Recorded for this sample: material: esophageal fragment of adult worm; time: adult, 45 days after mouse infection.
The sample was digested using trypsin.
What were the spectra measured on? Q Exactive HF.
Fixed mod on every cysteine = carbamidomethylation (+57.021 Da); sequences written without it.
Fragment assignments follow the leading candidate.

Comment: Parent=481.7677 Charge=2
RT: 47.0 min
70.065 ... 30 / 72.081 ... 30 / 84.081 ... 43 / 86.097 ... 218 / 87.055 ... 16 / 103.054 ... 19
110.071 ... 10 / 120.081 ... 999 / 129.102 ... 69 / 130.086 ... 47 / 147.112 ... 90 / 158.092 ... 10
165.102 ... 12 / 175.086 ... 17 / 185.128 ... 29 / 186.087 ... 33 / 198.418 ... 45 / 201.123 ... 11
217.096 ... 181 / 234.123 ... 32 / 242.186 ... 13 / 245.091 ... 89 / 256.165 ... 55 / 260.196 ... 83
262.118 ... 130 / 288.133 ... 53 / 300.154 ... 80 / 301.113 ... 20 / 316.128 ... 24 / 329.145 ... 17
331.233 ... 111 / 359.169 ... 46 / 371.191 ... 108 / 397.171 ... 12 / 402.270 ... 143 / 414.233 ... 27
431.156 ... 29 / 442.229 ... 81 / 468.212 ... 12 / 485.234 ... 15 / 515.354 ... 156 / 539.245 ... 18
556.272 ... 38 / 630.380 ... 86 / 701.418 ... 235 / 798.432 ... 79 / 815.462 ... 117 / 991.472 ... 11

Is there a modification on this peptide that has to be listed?
None.

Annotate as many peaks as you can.
147.112 y1 +K
260.196 y2 +L
331.233 y3 +A
402.270 y4 +A
515.354 y5 +I
630.380 y6 +D
701.418 y7 +A
815.462 y8 +N
262.118 b2 +FN
129.102 y1-H2O
130.086 y1-NH3
242.186 y2-H2O
798.432 y8-NH3
245.091 b2-NH3
316.128 b3-NH3
431.156 b4-NH3
234.123 a2
158.092 internal NA-CO
185.128 internal IA
186.087 internal NA
256.165 internal IAA
300.154 internal ADI
301.113 internal NAD
371.191 internal ADIA
84.081 immonium K-NH3
86.097 immonium L/I
87.055 immonium N
120.081 immonium F

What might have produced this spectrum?
FNADIAALK, 0.99

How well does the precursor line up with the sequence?
The expected m/z is 481.7689, making the error -2.5 ppm.

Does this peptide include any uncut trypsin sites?
No site was missed.